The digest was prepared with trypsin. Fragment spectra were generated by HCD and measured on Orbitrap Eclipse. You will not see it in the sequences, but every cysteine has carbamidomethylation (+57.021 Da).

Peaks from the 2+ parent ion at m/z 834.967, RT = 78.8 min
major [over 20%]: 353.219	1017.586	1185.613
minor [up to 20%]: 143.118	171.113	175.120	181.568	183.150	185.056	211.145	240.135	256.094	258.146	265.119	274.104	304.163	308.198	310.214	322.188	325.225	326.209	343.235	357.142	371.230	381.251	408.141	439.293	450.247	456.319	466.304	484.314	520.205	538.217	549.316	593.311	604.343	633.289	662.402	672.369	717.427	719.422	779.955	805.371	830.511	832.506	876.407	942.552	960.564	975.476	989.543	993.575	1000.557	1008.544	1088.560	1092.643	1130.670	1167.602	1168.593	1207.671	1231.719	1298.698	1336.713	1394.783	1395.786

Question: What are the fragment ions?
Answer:
* 143.118 = a2
* 171.113 = b2
* 175.120 = y1
* 183.150 = int IP-CO
* 211.145 = int IP
* 240.135 = b3-H2O
* 258.146 = b3
* 304.163 = y2
* 310.214 = int PLV
* 343.235 = a4
* 353.219 = b4-H2O
* 371.230 = b4
* 381.251 = int PLVA
* 456.319 = a5
* 466.304 = b5-H2O
* 484.314 = b5
* 593.311 = y11 2+
* 805.371 = y7
* 876.407 = y8
* 975.476 = y9
* 1088.560 = y10
* 1167.602 = y11-H2O
* 1168.593 = y11-NH3
* 1185.613 = y11
* 1298.698 = y12

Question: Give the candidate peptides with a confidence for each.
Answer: GLSLIPLVAPSTTDER (99%)

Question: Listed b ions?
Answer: b2, b3, b4 and b5.

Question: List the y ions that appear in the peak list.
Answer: y1, y2, y7, y8, y9, y10, y11 and y12.